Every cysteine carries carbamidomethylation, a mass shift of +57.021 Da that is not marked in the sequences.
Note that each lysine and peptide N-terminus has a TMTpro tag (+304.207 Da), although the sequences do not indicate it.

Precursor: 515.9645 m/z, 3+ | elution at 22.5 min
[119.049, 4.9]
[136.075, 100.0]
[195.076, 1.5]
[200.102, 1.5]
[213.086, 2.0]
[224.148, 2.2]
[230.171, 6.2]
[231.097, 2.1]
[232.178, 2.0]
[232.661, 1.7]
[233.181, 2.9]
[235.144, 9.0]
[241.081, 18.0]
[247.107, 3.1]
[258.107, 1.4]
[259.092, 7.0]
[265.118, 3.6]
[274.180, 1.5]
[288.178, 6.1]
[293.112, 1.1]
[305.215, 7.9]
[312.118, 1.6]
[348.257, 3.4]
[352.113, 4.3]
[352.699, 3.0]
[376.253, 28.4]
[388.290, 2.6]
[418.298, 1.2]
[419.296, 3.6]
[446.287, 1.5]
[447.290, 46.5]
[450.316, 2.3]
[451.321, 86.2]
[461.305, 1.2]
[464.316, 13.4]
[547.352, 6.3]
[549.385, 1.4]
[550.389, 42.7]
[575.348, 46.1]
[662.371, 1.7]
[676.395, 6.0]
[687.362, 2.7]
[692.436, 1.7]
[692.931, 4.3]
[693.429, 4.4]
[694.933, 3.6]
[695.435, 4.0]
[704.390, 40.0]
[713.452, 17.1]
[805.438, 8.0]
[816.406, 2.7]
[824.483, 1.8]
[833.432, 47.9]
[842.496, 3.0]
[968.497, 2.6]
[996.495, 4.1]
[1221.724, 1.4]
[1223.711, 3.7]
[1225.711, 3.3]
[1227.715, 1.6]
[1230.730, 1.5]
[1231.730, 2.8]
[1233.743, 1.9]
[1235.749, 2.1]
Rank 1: AAQEEYVK (confidence 99%)
Modified residues: only the fixed ones | Molecular formula: C57[13C]14H114N12[15N]4O21 | Monoisotopic mass: 1544.8696 Da | Bonds covered: 7 of 7 | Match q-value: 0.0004 | Organism: Homo sapiens
Fragment matches:
  136.075 imm Y
  200.102 AQ internal
  231.097 EE-CO internal
  241.081 EE-H2O internal
  258.107 QE internal
  259.092 EE internal
  265.118 EY-CO internal
  293.112 EY internal
  305.215 cleaved tag
  348.257 a1
  376.253 b1
  419.296 a2
  447.290 b2
  451.321 y1
  547.352 a3
  550.389 y2
  575.348 b3
  676.395 a4
  687.362 b4-NH3
  704.390 b4
  713.452 y3
  805.438 a5
  816.406 b5-NH3
  824.483 y4-H2O
  833.432 b5
  842.496 y4
  968.497 a6
  996.495 b6

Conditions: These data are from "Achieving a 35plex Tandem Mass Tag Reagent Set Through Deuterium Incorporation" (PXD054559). The sample derives from Homo sapiens. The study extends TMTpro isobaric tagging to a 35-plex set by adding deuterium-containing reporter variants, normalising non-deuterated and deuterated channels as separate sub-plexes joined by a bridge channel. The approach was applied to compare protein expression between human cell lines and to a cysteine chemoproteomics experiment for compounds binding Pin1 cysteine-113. Digestion protease: trypsin. Peptides were fragmented with HCD.